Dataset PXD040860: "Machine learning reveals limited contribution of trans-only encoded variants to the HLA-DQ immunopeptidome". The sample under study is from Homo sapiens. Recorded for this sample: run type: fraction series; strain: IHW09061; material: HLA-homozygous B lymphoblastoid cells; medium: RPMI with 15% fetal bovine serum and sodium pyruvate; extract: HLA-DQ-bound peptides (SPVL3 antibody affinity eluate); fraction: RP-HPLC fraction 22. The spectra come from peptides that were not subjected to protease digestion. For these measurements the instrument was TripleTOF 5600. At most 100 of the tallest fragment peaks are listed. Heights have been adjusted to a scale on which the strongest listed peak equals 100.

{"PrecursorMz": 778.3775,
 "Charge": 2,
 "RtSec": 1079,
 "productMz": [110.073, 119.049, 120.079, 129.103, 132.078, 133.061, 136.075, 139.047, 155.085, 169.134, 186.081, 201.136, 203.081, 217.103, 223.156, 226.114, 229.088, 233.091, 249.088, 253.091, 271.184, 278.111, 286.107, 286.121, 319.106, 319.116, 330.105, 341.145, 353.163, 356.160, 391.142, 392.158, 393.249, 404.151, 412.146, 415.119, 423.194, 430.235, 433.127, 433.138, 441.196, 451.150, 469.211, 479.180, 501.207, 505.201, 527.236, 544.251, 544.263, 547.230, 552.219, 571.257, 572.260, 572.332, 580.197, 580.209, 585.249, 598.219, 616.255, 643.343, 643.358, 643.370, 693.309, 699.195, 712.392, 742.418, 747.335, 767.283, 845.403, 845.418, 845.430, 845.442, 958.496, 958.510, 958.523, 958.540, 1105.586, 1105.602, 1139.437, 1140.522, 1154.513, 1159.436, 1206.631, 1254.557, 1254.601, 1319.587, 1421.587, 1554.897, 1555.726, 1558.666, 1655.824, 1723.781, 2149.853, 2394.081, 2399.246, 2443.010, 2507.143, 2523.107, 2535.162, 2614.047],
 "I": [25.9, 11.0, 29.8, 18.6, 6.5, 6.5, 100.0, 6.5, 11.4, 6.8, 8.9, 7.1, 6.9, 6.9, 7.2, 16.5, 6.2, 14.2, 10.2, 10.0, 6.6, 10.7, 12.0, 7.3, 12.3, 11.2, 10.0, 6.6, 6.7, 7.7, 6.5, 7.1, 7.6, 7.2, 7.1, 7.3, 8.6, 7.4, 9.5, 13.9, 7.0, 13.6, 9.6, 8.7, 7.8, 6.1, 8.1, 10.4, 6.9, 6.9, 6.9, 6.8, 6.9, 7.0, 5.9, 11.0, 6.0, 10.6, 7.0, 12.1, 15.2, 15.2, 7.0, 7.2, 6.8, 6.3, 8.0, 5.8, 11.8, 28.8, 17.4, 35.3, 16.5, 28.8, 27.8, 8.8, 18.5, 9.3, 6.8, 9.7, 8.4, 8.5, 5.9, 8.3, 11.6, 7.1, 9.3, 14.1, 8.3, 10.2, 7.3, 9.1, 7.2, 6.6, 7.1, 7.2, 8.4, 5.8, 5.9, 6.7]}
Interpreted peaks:
643.358 → y6
742.418 → y7
845.430 → y8
958.510 → y9
1105.586 → y10
1206.631 → y11
451.150 → b4
598.219 → b5
1140.522 → b10
1254.557 → b11
286.107 → b3-CH4SO
433.138 → b4-H2O
580.209 → b5-H2O
1555.726 → p
120.079 → immonium F
Sequences that fit: {"SDM[Oxidation]TFICVARNPVS": 0.99}
Mods: oxidation on M3 | Elemental formula: C65H106N18O22S2 | Monoisotopic mass: 1554.7170 Da | Mass error: +15.0 ppm | Explained intensity: 19% | Bonds covered: 8 of 13 | Measured neutral mass: 1554.740 Da